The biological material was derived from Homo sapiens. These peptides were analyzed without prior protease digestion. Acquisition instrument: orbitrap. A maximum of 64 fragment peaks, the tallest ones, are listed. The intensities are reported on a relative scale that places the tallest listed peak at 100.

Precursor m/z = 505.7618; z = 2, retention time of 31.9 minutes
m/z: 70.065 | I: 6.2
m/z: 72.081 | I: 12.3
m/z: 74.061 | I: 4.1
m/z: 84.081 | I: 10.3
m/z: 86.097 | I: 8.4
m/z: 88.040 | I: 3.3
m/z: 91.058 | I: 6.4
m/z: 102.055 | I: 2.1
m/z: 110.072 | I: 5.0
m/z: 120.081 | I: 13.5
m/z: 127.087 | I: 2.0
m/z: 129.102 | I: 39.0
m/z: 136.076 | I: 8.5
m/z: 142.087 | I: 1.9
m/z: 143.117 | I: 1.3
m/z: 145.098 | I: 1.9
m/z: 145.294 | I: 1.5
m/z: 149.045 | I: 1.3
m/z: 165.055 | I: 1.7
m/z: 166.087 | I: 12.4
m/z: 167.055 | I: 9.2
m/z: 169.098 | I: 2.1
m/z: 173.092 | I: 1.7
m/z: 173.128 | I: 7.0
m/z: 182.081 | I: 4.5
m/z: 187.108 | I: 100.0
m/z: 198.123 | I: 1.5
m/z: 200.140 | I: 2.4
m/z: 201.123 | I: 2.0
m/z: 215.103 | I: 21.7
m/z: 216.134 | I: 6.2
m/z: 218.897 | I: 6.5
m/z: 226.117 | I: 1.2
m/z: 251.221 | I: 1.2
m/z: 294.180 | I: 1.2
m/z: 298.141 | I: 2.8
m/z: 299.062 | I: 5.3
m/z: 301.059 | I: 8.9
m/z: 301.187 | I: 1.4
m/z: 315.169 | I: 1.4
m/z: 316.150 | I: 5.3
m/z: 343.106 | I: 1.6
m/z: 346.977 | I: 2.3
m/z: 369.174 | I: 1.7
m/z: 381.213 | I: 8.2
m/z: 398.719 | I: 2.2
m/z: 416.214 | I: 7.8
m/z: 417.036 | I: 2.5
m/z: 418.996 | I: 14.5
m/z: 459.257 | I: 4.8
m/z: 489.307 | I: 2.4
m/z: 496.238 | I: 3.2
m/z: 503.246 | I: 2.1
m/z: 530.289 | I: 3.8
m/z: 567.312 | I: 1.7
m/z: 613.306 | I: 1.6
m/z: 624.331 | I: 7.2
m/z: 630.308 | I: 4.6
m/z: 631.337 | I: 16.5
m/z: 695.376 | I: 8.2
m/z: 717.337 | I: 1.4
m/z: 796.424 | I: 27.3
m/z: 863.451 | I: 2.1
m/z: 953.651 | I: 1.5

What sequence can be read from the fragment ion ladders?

In neutral form, the 2+ precursor at m/z 505.7618 has a mass of 1009.509 Da.

y series read C-terminus first; origin at water plus a proton (19.018):
y1 166.087: +147.069 = F
y2 294.180: +128.093 = K
y3 381.213: +87.033 = S
y4 496.238: +115.025 = D
y5 624.331: +128.093 = K
y6 695.376: +71.045 = A
y7 796.424: +101.048 = T
Beyond the last y ion, up to the whole peptide (MH+): 214.09 = a gap that fits D + V (order open)

b ladder (N-terminus first), start = proton (1.007):
b2 215.103: +214.096 = a gap that fits D + V (order open)
b3 316.150: +101.047 = T
b ion 630.308: +314.158 = a gap that fits K + W (order open)
b ion 717.337: +87.029 = S
Last b -> MH+ - H2O (whole peptide): 275.17 = a gap that fits F + K (order open)

So far the sequence reads [214.096 Da]TAKDSKF, with masses in place of the unread parts.

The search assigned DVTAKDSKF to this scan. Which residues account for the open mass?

DV accounts for the 214.096 gap (calc. 214.095).
Calculated mass 1009.508 Da; observed 1009.509 Da.

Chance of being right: 99%
Assigned peaks: y1 166.087, y2 294.180, y3 381.213, y4 496.238, y5 624.331, y6 695.376, y7 796.424, y7^2 398.719, b2 215.103, b3 316.150, b6 630.308, b7 717.337, b3-H2O 298.141, b4-H2O 369.174, a1 88.040, a2 187.108, int. TA-CO 145.098, int. TA 173.092, int. VT-CO 173.128, int. SK-H2O 198.123, int. AK 200.140, int. VT 201.123, int. SK 216.134, int. TAK 301.187, int. AKD 315.169, int. TAKD 416.214, int. KDSK 459.257, V immonium 72.081, T immonium 74.061, K-NH3 immonium 84.081, F immonium 120.081